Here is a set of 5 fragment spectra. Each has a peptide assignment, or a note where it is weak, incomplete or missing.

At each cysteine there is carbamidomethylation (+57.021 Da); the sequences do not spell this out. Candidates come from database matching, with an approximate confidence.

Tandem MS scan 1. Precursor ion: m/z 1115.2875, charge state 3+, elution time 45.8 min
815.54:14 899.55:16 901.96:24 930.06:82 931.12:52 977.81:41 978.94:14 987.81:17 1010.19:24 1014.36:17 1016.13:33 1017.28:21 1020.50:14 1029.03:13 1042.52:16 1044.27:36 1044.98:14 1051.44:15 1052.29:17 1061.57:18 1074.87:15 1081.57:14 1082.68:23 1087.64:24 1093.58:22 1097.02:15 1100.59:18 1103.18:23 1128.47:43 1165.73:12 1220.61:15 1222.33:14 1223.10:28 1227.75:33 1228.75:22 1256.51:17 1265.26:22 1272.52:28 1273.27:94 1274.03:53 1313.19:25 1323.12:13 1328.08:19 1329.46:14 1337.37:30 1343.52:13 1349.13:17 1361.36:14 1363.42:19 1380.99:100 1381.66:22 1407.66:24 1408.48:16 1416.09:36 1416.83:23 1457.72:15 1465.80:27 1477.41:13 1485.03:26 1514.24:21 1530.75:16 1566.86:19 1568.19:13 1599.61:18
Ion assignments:
899.55  b9
901.96  y17++
930.06  y18++
977.81  y29+++
987.81  y19++
1016.13  y20++
1128.47  b11
1165.73  b24++ or y23++
1223.10  y24++
1227.75  y11
1228.75  y11 iso1
1265.26  b26++
1273.27  y25++
1337.37  y26++
1380.99  y27++
1416.09  y28++
1485.03  b15
1514.24  b30++
1530.75  y30++
Leading candidate: LVAEVASKTNDIAGDGTTTATVLTQAIVREGLK selected as M+1
Estimated confidence: probable
Protein's organism: Trichococcus patagoniensis; Measured neutral mass: 3342.841 Da (M+1 peak); Stretches of unproven order: L1-A3, N10-D11, I12-A13, T17-V22, L23-A26, I27-E30, G31-K33

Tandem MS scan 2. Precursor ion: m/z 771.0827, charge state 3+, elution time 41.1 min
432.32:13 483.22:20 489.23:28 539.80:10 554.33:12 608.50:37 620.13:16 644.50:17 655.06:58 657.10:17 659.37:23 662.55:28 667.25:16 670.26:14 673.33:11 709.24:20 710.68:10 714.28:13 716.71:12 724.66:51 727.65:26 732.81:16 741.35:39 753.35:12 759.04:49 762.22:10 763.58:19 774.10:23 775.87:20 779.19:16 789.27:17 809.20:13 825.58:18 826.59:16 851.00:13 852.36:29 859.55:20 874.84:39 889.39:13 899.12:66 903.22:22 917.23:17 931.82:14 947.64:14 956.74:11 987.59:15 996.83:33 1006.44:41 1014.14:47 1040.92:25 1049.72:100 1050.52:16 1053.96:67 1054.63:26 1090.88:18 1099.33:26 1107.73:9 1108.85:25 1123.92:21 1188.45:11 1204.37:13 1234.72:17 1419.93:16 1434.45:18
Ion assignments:
432.32  y4
489.23  y5
554.33  b11++
659.37  y13++
667.25  b13++
724.66  b14++
859.55  b17-H2O++
899.12  y17++
903.22  b18-H2O++
996.83  b20++
1006.44  y20++
1049.72  y21++
1054.63  b21++
1107.73  b11
Leading candidate: VISGGTDNHLLLLDVTSSGLN[+0.9840]GK
Estimated confidence: possible
Next best: VISGGTDNHLLLLDVTSSGLNGK selected as M+1 (unlikely)
The 1 Da shift has two readings: isotope or deamidation.
Measured neutral mass: 2310.226 Da

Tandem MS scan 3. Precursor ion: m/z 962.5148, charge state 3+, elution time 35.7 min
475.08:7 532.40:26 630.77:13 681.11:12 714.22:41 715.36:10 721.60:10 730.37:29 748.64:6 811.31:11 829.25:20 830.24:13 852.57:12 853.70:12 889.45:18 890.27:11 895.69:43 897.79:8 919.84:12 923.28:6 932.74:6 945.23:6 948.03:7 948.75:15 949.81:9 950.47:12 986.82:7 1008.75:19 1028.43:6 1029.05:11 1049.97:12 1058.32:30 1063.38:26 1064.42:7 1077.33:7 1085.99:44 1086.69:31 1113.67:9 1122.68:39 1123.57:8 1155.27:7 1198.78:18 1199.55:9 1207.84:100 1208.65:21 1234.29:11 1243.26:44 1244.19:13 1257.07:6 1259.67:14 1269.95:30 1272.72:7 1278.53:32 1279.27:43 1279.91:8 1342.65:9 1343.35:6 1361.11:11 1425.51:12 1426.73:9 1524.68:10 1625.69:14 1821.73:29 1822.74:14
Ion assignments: no ion series assigned
Leading candidate: not identified
Measured neutral mass: 2884.523 Da

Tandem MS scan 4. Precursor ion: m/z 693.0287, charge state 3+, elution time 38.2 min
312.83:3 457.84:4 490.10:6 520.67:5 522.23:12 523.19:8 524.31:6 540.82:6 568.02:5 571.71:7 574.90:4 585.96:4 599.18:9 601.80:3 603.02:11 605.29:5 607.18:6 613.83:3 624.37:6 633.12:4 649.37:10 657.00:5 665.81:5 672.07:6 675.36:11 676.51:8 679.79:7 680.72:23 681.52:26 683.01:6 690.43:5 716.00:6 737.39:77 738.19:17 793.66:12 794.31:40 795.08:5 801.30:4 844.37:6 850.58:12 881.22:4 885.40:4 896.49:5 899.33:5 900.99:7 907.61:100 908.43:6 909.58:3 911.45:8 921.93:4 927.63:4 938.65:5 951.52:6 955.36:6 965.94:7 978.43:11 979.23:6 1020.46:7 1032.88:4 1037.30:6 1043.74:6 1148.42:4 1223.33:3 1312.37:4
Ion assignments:
490.10  b4
522.23  y11++
599.18  y18-H2O+++ or y13-NH3++
603.02  b5
607.18  y13++
633.12  y6
649.37  b13-H2O++
680.72  y14++
737.39  y15++
794.31  y16++
850.58  y17++
900.99  b18++
907.61  y18++
Leading candidate: MMNLIIM[+15.9949]GLPGAGKGTQAEK selected as M+1
Estimated confidence: confident
Protein's organism: Trichococcus patagoniensis; Measured neutral mass: 2076.064 Da (M+1 peak); Stretches of unproven order: G8-L9, P10-K14, G15-A18, E19-K20

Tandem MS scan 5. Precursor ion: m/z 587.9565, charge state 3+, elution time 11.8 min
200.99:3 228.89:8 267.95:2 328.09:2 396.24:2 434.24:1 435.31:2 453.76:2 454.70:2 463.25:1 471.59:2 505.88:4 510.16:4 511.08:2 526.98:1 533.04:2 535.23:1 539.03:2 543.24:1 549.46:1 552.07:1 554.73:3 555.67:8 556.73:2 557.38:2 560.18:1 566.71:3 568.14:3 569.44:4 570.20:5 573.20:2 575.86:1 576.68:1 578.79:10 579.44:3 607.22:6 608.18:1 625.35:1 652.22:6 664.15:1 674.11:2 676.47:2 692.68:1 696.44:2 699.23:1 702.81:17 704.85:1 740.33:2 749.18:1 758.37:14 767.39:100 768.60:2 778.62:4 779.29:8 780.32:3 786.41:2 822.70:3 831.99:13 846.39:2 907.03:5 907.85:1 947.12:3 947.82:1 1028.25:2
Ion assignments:
200.99  a2
228.89  b2
607.22  y7
608.18  y7 iso1
652.22  y14++
702.81  y15++
758.37  y16-H2O++
767.39  y16++
779.29  y9
780.32  y9 iso1
822.70  y17-H2O++
831.99  y17++
Leading candidate: VEETEPGIKGDTASGGSK
Estimated confidence: confident
Protein's organism: Trichococcus patagoniensis; Measured neutral mass: 1760.848 Da; Stretches of unproven order: E5-K9, G10-D11, T12-K18

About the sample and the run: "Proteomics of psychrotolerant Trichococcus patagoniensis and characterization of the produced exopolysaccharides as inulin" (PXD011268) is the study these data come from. The biological source of the sample is Trichococcus patagoniensis. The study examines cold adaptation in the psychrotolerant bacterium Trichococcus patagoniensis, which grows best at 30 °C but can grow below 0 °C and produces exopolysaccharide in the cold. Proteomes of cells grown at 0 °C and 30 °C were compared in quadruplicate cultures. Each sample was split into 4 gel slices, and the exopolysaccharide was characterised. Proteins were proteolysed with trypsin. MS2 spectra: CID, acquired on LTQ Orbitrap. Fragment m/z values are accurate only to about 0.5.